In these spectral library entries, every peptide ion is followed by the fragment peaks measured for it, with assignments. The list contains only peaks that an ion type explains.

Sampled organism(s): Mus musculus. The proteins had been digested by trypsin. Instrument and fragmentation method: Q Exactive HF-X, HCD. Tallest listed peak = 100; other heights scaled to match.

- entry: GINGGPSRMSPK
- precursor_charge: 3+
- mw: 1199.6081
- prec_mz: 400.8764
(143.118 100) a2+,
(515.758 32) y10++,
(86.097 31) imm. L/I,
(507.244 23) y10-NH3++,
(244.165 23) y2+,
(129.102 22) y1-H2O+,
(458.736 21) y9++,
(147.113 17) y1+,
(84.081 13) imm. K-NH3,
(171.114 11) b2+,
(430.225 11) y8++,
(802.426 8) y7+,
(130.086 7) y1-NH3+,
(226.154 7) y2-H2O+,
(87.056 5) imm. N,
(859.437 5) y8+,
(331.197 4) y3+
Match confidence: 99%

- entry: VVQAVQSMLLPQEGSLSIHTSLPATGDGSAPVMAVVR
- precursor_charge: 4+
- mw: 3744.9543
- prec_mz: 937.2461
(771.455 100) y7+,
(398.240 20) b4+,
(842.493 20) y8+,
(986.547 17) y10+,
(575.334 14) y5+,
(386.232 13) y7++,
(956.523 13) b9+,
(929.520 12) y9+,
(1158.591 12) y12+,
(1427.731 11) y15+,
(497.309 11) b5+,
(1069.610 10) b10+,
(1101.563 10) y11+,
(327.203 8) b3+,
(1259.637 8) y13+,
(1330.184 7) y27-H2O++,
(442.194 6) internal PATGD,
(299.171 6) internal VQA,
(712.401 6) b7+,
(825.434 5) b8-H2O+,
(1409.728 5) y15-H2O+,
(355.161 5) internal PQE,
(674.403 4) y6+,
(705.361 4) y15-H2O++,
(444.294 4) y4+,
(625.364 4) b6+,
(1410.710 4) y15-NH3+
Match confidence: 99%

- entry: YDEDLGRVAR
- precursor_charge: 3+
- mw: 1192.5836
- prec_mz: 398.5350
(136.076 100) imm. Y,
(515.767 48) y9++,
(336.219 35) y6++,
(458.254 33) y8++,
(86.097 26) imm. L/I,
(175.119 12) y1+,
(393.732 10) y7++,
(449.246 9) y8-H2O++,
(541.321 7) y5-NH3+,
(251.103 6) a2+,
(279.676 5) y5++,
(245.076 4) internal DE,
(217.083 4) internal DE-CO,
(102.055 4) imm. E,
(360.104 4) internal DED,
(84.045 4) imm. E-H2O,
(112.087 4) imm. R-NH3
Match confidence: 99%